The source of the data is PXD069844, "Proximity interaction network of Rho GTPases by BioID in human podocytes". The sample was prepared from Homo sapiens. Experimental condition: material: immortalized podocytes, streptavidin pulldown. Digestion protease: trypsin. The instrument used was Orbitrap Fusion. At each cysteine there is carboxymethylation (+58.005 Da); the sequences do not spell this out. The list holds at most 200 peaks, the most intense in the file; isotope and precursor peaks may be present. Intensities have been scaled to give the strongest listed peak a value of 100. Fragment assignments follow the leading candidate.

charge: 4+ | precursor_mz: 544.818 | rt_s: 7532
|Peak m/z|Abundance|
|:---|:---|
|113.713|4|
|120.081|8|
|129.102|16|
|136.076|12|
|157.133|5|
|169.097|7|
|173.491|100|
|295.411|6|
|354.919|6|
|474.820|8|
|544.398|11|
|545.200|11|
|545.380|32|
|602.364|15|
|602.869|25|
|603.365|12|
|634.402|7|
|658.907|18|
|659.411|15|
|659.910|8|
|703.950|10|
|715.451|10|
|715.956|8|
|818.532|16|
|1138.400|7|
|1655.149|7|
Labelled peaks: 634.40 = y5; 818.53 = y7 +AL; 602.36 = y11++; 658.91 = y12++ +L; 715.45 = y13++ +I; 129.10 = y1-H2O; 120.08 = imm. F; 136.08 = imm. Y; 659.41 = y12++ M+1; 659.91 = y12++ M+2; 715.96 = y13++ M+1
Suggested sequence: YPASTVQILGAEKALFRALK, probability 0.90
Modified residues: none | Calculated mass: 2175.2416 Da | Matched intensity: 35% | Bond coverage: 5 of 19 | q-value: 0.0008 | From protein: Nucleolar protein 56 (NOP56, O00567) | Measured neutral mass: 2175.243 Da | Order taken from the database: Y1-Q7, G10-K13, A14-L15, F16-K20